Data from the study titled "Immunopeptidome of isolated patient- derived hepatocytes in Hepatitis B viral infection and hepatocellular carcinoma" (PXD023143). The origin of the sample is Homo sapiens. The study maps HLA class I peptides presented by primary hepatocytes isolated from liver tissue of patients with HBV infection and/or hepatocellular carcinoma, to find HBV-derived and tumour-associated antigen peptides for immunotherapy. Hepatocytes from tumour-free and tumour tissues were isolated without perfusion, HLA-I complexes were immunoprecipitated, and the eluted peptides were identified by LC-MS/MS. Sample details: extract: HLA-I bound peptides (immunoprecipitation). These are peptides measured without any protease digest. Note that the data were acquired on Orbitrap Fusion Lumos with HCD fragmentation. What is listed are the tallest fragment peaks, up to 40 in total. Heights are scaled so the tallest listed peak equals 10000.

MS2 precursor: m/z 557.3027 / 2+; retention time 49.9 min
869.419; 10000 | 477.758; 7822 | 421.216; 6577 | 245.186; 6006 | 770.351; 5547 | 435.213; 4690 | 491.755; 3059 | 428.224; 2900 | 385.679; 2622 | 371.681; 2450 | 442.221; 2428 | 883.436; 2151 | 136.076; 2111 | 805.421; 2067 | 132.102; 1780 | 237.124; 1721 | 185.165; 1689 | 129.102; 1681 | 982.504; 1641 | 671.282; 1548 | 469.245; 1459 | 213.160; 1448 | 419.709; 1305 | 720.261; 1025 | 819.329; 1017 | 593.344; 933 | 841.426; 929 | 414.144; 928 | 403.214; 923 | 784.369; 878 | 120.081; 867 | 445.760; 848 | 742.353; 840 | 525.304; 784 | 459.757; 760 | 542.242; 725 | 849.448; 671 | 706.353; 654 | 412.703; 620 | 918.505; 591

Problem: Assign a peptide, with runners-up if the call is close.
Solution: M[Oxidation]EHKEVVLL
Certainty: 99%

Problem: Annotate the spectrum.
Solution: b7 = 869.42 | y2 = 245.19 | b6 = 770.35 | b7^2 = 435.21 | b8^2 = 491.76 | b6^2 = 385.68 | b7-CH4SO = 805.42 | y1 = 132.10 | int VL-CO = 185.17 | b8 = 982.50 | b5 = 671.28 | int VL = 213.16 | a7 = 841.43 | b3 = 414.14 | a6 = 742.35 | parent-CH4SO^2 = 525.30 | b4 = 542.24 | b6-CH4SO = 706.35 | b8-CH4SO = 918.51

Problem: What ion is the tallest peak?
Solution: Ion: b7. m/z: 869.419. Corresponds to the first 7 residues (MEHKEVV), charge 1+.